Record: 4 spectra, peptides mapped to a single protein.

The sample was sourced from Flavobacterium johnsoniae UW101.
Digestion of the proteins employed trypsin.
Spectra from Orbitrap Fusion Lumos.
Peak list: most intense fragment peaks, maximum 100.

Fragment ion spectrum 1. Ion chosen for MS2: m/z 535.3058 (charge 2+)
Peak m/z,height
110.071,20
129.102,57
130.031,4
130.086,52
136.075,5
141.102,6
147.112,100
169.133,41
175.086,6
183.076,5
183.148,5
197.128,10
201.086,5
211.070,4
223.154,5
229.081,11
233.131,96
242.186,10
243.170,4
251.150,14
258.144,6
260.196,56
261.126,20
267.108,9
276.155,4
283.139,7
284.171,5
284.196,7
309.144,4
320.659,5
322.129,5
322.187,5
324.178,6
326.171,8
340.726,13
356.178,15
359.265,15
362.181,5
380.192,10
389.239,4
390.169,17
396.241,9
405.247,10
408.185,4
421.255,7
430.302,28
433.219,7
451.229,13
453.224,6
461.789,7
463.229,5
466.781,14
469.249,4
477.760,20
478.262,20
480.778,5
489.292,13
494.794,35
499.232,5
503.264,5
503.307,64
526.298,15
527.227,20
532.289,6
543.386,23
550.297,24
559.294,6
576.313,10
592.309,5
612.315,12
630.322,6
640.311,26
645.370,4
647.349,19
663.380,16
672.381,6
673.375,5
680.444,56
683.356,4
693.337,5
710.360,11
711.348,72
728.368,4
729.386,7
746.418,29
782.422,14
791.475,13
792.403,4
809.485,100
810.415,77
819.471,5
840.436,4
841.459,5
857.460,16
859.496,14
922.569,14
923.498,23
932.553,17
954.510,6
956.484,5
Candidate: M[+15.9949]IEHLAVLK (0.99)
Ions assigned:
mz,ion
147.112,y1
260.196,y2
359.265,y3
430.302,y4
543.386,y5
680.444,y6
340.726,y6++
809.485,y7
405.247,y7++
922.569,y8
461.789,y8++
261.126,b2
390.169,b3
527.227,b4
640.311,b5
320.659,b5++
711.348,b6
356.178,b6++
810.415,b7
923.498,b8
129.102,y1-H2O
130.086,y1-NH3
242.186,y2-H2O
243.170,y2-NH3
791.475,y7-H2O
396.241,y7-H2O++
197.128,b2-CH4SO
326.171,b3-CH4SO
463.229,b4-CH4SO
576.313,b5-CH4SO
647.349,b6-CH4SO
693.337,b6-H2O
746.418,b7-CH4SO
792.403,b7-H2O
859.496,b8-CH4SO
233.131,a2
499.232,a4
612.315,a5
683.356,a6
782.422,a7
503.307,parent-CH4SO++
526.298,parent-H2O++
223.154,int. HL-CO
251.150,int. HL
267.108,int. EH
284.196,int. LAV
322.187,int. HLA
362.181,int. IEH-H2O
380.192,int. IEH
421.255,int. HLAV
451.229,int. EHLA
110.071,imm H
Another precursor seems to contribute: LPGQLFQHK, charge 2, m/z 534.30; its peaks: y2 284.171, y4 559.294, y5 672.381, y7 857.460, y8 954.510

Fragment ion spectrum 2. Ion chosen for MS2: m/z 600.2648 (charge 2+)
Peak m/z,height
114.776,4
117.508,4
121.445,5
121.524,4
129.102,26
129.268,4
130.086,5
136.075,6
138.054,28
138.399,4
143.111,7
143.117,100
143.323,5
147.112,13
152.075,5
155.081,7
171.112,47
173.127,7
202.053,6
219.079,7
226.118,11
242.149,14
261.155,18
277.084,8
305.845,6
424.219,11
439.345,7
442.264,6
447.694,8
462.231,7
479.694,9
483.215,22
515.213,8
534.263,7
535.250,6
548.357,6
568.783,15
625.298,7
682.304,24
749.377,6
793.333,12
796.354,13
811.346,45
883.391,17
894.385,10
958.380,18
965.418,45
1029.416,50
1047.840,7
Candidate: AVAM[+15.9949]EEEYNK (0.99)
Ions assigned:
mz,ion
147.112,y1
261.155,y2
424.219,y3
682.304,y5
811.346,y6
958.380,y7
479.694,y7++
1029.416,y8
515.213,y8++
171.112,b2
242.149,b3
129.102,y1-H2O
130.086,y1-NH3
535.250,y4-H2O
793.333,y6-H2O
894.385,y7-CH4SO
447.694,y7-CH4SO++
965.418,y8-CH4SO
483.215,y8-CH4SO++
143.117,a2
219.079,int. AM[+15.9949]
277.084,int. M[+15.9949]E
136.075,imm Y

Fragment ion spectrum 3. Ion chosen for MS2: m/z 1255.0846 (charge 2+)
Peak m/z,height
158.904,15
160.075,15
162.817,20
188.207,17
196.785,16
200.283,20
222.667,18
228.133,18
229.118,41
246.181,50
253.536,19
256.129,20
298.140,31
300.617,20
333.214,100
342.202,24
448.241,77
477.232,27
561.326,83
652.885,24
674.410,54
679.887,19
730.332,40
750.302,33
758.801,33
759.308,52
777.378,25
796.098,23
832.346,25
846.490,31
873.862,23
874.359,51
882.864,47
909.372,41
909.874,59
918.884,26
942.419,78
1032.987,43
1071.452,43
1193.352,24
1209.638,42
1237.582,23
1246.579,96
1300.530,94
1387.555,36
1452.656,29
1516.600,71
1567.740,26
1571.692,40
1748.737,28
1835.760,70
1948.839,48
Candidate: EVSEERPDENDSEFTAILDSVK (0.99)
Ions assigned:
mz,ion
246.181,y2
333.214,y3
448.241,y4
561.326,y5
674.410,y6
846.490,y8
1209.638,y11
1567.740,y14
1032.987,y18++
229.118,b2
730.332,b6
942.419,b8
1071.452,b9
1300.530,b11
1387.555,b12
1516.600,b13
758.801,b13++
832.346,b14++
882.864,b15++
1835.760,b16
1948.839,b17
298.140,b3-H2O
750.302,b13-NH3++
873.862,b15-H2O++
874.359,b15-NH3++
909.372,b16-H2O++
909.874,b16-NH3++
1246.579,parent-NH3++
342.202,int. ILD
759.308,b13++ M+1

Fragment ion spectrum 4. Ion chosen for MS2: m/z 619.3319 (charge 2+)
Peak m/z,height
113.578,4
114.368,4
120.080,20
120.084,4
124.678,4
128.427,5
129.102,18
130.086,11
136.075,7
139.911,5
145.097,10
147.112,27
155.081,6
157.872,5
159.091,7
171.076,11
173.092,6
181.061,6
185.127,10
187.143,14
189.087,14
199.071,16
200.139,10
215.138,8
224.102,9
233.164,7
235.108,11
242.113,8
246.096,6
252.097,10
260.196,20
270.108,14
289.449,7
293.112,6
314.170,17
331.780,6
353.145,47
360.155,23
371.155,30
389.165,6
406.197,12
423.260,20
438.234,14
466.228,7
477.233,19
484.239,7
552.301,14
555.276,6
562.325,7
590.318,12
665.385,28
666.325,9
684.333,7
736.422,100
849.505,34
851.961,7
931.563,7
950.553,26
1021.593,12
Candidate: ESATIALEYIK (0.90)
Ions assigned:
mz,ion
147.112,y1
260.196,y2
423.260,y3
552.301,y4
665.385,y5
736.422,y6
849.505,y7
950.553,y8
1021.593,y9
389.165,b4
129.102,y1-H2O
130.086,y1-NH3
199.071,b2-H2O
270.108,b3-H2O
371.155,b4-H2O
484.239,b5-H2O
555.276,b6-H2O
189.087,a2
145.097,int. AT-CO
155.081,int. AT-H2O
173.092,int. AT
185.127,int. IA
187.143,int. TI-CO
215.138,int. TI
293.112,int. EY
314.170,int. ALE
406.197,int. LEY
477.233,int. ALEY
136.075,imm Y

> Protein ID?
Lon protease (lon, A5FG89).

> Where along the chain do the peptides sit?
EVSEERPDENDSEFTAILDSVK (149-170), MIEHLAVLK (368-376), AVAMEEEYNK (593-602), ESATIALEYIK (670-680).

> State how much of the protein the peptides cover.
Residues covered: 52; residues in the protein: 817; coverage: 6%.